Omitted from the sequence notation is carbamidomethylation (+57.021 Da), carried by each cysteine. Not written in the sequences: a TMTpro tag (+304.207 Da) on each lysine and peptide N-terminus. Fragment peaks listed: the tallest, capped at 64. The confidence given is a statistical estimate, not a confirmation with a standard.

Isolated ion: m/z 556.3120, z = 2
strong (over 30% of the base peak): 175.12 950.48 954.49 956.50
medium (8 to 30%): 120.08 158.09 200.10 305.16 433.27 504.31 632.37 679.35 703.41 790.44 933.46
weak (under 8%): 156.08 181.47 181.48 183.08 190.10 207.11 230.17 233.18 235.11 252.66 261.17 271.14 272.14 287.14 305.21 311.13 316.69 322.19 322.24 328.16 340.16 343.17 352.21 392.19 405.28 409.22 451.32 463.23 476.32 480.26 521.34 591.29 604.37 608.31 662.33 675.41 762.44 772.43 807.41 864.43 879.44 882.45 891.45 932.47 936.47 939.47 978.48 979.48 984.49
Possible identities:
1. QAQASFR: very strong, 99%
Molecular formula: C42[13C]7H79N13[15N]2O14
Theoretical neutral mass: 1110.6106 Da
Precursor error: -1.1 ppm
Observed mass: 1110.609 Da
Ions assigned: 175.12 y(1) +R, 322.19 y(2) +F, 409.22 y(3) +S, 480.26 y(4) +A, 608.31 y(5) +Q, 679.35 y(6) +A, 433.27 b(1) +Q, 504.31 b(2) +A, 632.37 b(3) +Q, 703.41 b(4) +A, 790.44 b(5) +S, 158.09 y(1)-NH3, 305.16 y(2)-NH3, 392.19 y(3)-NH3, 463.23 y(4)-NH3, 591.29 y(5)-NH3, 662.33 y(6)-NH3, 772.43 b(5)-H2O, 405.28 a(1), 476.32 a(2), 604.37 a(3), 675.41 a(4), 762.44 a(5), 271.14 int. AQA, 287.14 int. QAS, 120.08 imm(F), 305.21 whole tag

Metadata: Species listed for the study: Homo sapiens and Mus musculus. Sample details: run type: fraction series; material: hippocampus; tmt channels: wild type and Crbn knockout mice (4 each); fraction: 4. The peptides come from proteins digested with trypsin. Tandem mass spectra were obtained on Orbitrap Eclipse by means of HCD fragmentation.